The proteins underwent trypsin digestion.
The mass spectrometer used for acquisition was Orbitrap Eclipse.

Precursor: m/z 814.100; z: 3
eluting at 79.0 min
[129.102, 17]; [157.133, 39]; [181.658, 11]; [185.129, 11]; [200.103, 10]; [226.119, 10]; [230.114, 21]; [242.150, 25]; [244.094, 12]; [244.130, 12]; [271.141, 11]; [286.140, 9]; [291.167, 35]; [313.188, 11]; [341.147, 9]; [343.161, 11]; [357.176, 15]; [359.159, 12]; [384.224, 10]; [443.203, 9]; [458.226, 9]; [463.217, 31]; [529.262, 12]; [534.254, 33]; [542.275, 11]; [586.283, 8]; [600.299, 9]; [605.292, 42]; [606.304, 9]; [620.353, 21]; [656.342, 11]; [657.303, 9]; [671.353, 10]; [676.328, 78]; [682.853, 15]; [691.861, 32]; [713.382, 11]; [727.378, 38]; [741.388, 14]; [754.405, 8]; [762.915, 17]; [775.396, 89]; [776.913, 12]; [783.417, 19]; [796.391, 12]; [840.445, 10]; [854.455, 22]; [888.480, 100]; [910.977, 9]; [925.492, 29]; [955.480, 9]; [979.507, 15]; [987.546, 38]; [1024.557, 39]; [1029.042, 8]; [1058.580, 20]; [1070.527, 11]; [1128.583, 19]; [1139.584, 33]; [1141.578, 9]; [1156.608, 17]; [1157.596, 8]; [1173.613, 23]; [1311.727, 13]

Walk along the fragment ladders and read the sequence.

The precursor is at m/z 814.100, its charge is 3+, and its neutral mass is 2439.278 Da.

For the y series, read from the C-terminus and start from water plus a proton (19.018):
y? 291.167: +272.149 = an unresolved gap
y? 463.217: +172.050 = tentatively D + G, order unknown
y? 534.254: +71.037 = A
y? 605.292: +71.038 = A
y? 676.328: +71.036 = A
y? 775.396: +99.068 = V
y? 888.480: +113.084 = L/I
y? 987.546: +99.066 = V
y? 1058.580: +71.034 = A
y? 1173.613: +115.033 = D
From the final y ion to the full peptide (MH+): 1266.67 = an unresolved gap

b-ion series, N-terminus onward, starting at 1.007 (a proton):
b2 185.129: +184.122 = tentatively A + L/I, order unknown
b3 242.150: +57.021 = G
b4 313.188: +71.038 = A
b5 384.224: +71.036 = A
b7 620.353: +236.129 = tentatively H + V, order unknown
b8 783.417: +163.064 = Y
b9 854.455: +71.038 = A
b10 925.492: +71.037 = A
b11 1024.557: +99.065 = V
b12 1139.584: +115.027 = D

Given the precursor mass, the b ion at 1139.584 and the y ion at 1173.613 break bonds that are 128.10 apart: K

These singly charged ions give only part of the sequence: [184.122 Da]GAA[236.129 Da]YAAVDKDAVLVAAA[172.050 Da][272.149 Da]. I and L are not distinguished.

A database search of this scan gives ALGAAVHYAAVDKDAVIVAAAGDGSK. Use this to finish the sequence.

AL weighs 184.121, for the gap of 184.122.
VH weighs 236.127, for the gap of 236.129.
GD weighs 172.048, for the gap of 172.050.
GSK weighs 272.148, for the gap of 272.149.
Calculated mass 2439.276 Da; observed 2439.278 Da.

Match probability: 99%
Peak identities: y3 = 291.167; y5 = 463.217; y6 = 534.254; y7 = 605.292; y8 = 676.328; y9 = 775.396; y10 = 888.480; y11 = 987.546; y12 = 1058.580; y13 = 1173.613; y19^2+ = 910.977; y20^2+ = 979.507; y21^2+ = 1029.042; y24^2+ = 1128.583; b2 = 185.129; b3 = 242.150; b4 = 313.188; b5 = 384.224; b7 = 620.353; b8 = 783.417; b9 = 854.455; b10 = 925.492; b11 = 1024.557; b12 = 1139.584; b14^2+ = 691.861; b15^2+ = 727.378; b16^2+ = 776.913; y1-18 = 129.102; b14-18^2+ = 682.853; a2 = 157.133; int(GAA) = 200.103; int(AGD) = 244.094; int(DK) = 244.130; int(AAAG) = 271.141; int(AVD) = 286.140; int(AAVD) = 357.176; int(DKD) = 359.159; int(HYAA) = 443.203; int(VDKD) = 458.226